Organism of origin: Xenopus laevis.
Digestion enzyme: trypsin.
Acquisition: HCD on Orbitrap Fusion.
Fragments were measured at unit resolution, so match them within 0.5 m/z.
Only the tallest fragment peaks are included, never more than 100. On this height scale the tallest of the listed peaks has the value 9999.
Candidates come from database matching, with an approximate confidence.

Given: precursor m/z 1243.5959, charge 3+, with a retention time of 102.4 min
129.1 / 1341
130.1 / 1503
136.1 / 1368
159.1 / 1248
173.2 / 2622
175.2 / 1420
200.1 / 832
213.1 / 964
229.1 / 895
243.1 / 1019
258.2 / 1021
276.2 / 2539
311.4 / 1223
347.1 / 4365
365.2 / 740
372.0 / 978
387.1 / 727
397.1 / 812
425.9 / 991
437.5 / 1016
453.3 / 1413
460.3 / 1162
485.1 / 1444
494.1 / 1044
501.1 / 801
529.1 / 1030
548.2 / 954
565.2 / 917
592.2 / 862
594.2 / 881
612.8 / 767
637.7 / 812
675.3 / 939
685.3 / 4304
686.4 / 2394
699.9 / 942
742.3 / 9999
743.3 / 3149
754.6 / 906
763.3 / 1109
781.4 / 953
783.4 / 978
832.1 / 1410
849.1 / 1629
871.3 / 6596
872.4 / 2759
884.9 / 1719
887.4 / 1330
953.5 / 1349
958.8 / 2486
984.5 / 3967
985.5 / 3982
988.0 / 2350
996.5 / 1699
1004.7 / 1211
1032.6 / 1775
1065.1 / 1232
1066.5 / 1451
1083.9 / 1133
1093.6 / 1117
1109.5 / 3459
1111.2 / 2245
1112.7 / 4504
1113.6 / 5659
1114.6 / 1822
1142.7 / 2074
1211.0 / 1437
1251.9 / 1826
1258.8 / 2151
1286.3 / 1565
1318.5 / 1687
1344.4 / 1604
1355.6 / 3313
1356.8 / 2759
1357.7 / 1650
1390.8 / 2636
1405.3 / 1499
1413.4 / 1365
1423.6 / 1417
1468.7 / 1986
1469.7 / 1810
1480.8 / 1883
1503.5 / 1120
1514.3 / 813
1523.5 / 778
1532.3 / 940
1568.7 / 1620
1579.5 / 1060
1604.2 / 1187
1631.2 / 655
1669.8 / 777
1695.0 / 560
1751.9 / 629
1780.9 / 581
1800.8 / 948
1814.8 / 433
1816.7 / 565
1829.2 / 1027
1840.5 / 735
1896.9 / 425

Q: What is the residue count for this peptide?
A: Residue count: 33.

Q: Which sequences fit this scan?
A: ATNPLNKEQDWDGVQAFCDQLNQELEGPQLATR (99%)

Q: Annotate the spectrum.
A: 742.3 y7 | 871.3 y8 | 1113.6 y10 | 347.1 y3 | 685.3 y6 | 984.5 y9 | 1355.6 y12 | 743.3 y7 iso1 | 872.4 y8 iso1 | 173.2 b2 | 276.2 y2 | 686.4 y6 iso1 | 1468.7 y13 | 1114.6 y10 iso1 | 884.9 b16^2 | 996.5 b9 | 849.1 b15^2 | 1568.7 b14 | 175.2 y1 | 159.1 W immonium | 460.3 y4 | 1829.2 y32^2 | 594.2 b6-NH3 | 1814.8 y16 | 1896.9 b17-H2O